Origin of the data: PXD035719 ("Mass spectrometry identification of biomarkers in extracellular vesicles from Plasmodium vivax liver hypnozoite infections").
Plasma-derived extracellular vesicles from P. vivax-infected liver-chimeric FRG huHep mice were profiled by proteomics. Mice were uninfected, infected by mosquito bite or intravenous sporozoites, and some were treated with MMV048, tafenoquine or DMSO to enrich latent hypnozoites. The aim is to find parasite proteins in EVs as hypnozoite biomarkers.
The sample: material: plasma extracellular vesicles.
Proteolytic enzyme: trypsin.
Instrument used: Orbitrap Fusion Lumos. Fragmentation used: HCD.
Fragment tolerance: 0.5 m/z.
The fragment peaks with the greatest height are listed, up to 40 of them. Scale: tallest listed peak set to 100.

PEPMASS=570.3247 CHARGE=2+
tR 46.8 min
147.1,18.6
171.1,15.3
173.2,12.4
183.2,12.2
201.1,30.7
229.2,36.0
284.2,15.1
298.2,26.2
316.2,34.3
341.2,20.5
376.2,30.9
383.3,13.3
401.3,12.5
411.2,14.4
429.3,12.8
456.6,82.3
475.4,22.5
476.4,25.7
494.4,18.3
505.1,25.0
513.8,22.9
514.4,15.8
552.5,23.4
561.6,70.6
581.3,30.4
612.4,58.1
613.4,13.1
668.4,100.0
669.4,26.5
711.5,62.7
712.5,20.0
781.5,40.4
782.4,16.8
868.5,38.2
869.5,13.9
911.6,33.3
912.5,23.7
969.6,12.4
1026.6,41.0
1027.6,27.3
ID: LDSIVHVTQK
Match probability: 99%
Alternative assignments: none
Modifications: none
Calculated mass: 1138.6346 Da
Explained intensity: 61%
Measured neutral mass: 1138.635 Da
Residues the ladder does not order: T8-Q9
Fragment assignments:
147.1 y1
201.1 a2
229.2 b2
298.2 b3-H2O
316.2 b3
376.2 y3
401.3 a4
411.2 b4-H2O
429.3 b4
456.6 y8²⁺
475.4 y4
505.1 y9-H2O²⁺
513.8 y9²⁺
561.6 precursor-H2O²⁺
612.4 y5
613.4 y5 iso1
711.5 y6
712.5 y6 iso1
911.6 y8
912.5 y8 iso1
1026.6 y9
1027.6 y9 iso1